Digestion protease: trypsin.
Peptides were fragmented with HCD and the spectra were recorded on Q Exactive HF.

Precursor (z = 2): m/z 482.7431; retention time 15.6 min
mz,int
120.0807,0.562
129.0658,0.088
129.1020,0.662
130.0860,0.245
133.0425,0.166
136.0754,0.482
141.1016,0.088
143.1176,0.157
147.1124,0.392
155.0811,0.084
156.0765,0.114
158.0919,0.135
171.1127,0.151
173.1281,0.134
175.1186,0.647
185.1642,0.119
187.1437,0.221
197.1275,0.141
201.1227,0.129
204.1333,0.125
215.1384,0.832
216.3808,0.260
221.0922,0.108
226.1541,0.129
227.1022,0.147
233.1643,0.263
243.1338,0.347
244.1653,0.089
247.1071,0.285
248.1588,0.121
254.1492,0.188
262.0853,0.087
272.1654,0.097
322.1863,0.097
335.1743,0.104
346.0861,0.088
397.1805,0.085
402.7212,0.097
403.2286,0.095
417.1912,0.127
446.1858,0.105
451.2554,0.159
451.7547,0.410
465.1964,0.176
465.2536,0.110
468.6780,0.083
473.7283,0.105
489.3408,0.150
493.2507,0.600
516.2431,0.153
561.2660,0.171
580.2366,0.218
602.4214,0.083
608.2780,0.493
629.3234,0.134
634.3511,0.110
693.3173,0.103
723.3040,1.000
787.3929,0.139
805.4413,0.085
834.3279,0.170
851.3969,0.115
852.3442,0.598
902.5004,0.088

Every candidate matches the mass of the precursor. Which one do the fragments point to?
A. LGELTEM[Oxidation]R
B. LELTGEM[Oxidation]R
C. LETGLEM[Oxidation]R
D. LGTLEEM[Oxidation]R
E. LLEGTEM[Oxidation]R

The answer is D. Matched b and y ions stand at 3 for A, 3 for B, 3 for C, 6 for D and 2 for E.

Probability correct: 0.99
Assignments:
| m/z | ion |
|---|---|
| 143.1176 | a2 |
| 158.0919 | y1-NH3 |
| 171.1127 | b2 |
| 175.1186 | y1 |
| 244.1653 | a3 |
| 254.1492 | b3-H2O |
| 272.1654 | b3 |
| 417.1912 | y7-H2O(2+) |
| 473.7283 | p-H2O(2+) |
| 516.2431 | y4-CH4SO |
| 580.2366 | y4 |
| 629.3234 | y5-CH4SO |
| 693.3173 | y5 |
| 787.3929 | y7-CH4SO |
| 851.3969 | y7 |